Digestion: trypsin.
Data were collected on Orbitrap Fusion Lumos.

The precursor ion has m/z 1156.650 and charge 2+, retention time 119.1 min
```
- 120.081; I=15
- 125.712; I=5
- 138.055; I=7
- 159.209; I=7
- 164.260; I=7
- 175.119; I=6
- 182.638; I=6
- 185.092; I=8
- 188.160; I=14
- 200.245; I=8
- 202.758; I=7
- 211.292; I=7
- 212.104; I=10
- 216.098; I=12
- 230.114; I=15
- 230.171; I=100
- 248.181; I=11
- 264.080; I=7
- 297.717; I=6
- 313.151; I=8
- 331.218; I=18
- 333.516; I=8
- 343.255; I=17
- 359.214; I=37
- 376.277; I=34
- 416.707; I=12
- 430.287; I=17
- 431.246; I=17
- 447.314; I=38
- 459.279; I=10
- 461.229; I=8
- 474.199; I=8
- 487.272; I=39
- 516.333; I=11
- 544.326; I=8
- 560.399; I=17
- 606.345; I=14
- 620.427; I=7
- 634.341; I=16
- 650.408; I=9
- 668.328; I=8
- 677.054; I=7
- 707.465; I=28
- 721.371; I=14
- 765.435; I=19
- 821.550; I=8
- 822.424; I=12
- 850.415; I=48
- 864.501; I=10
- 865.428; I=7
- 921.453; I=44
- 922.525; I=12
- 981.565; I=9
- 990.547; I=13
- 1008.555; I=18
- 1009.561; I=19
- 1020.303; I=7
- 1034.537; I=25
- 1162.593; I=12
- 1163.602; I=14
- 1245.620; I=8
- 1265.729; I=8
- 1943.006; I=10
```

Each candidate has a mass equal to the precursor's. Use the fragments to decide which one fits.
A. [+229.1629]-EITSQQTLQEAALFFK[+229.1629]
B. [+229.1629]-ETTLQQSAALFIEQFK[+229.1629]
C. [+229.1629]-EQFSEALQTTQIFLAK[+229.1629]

C, which is [+229.1629]-EQFSEALQTTQIFLAK[+229.1629]. Matching the b and y ions to the spectrum gives 2 for A, 2 for B and 12 for C.

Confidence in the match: confident, 99%
Annotated peaks:
* 376.277 = y_1
* 447.314 = y_2
* 560.399 = y_3
* 707.465 = y_4
* 359.214 = b_1
* 487.272 = b_2
* 634.341 = b_3
* 721.371 = b_4
* 850.415 = b_5
* 921.453 = b_6
* 1034.537 = b_7
* 1162.593 = b_8
* 430.287 = y_2-NH3
* 331.218 = a_1
* 459.279 = a_2
* 606.345 = a_3
* 822.424 = a_5
* 212.104 = internal-QT-H2O
* 230.114 = internal-QT
* 120.081 = immonium F
* 230.171 = intact tag
* 1163.602 = b_8 M+1